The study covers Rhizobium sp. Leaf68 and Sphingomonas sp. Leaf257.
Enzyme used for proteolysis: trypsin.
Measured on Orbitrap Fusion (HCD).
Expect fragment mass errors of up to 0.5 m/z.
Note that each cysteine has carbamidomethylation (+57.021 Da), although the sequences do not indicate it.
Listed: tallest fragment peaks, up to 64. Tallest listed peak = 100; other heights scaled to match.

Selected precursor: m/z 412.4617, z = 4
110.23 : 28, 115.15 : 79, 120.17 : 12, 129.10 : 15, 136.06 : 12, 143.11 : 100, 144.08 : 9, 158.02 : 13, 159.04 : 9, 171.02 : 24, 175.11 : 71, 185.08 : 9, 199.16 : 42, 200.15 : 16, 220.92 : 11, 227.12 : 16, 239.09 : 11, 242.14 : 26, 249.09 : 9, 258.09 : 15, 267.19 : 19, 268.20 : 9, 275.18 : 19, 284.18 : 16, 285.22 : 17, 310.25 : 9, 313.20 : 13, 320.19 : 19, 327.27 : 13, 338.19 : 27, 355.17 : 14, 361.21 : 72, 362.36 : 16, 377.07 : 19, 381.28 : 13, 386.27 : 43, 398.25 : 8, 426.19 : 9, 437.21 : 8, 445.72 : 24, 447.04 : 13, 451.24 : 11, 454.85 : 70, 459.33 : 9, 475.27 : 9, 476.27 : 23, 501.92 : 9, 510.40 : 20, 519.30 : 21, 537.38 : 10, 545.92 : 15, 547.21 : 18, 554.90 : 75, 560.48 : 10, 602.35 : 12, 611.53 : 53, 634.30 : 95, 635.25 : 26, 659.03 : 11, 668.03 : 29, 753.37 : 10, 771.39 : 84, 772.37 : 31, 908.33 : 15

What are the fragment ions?
175.11 -> y1 +R, 361.21 -> y3 +AD, 476.27 -> y4 +D, 547.21 -> y5 +A, 634.30 -> y6 +S, 771.39 -> y7 +H, 386.27 -> y7++, 908.33 -> y8 +H, 454.85 -> y8++, 519.30 -> y9++ +E, 554.90 -> y10++ +A, 611.53 -> y11++ +I, 668.03 -> y12++ +L, 143.11 -> b2 +AA, 313.20 -> b4 +GL, 115.15 -> a2, 285.22 -> a4, 398.25 -> a5, 445.72 -> y8-H2O++ or y12+++, 753.37 -> y7-H2O or y14++, 110.23 -> Imm-H, 362.36 -> y3 iso1, 635.25 -> y6 iso1, 772.37 -> y7 iso1

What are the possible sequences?
AAGLLIAEHHSADADR (confidence 0.99)

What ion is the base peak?
m/z 143.11: b2, the first 2 residues (AA), charge 1+.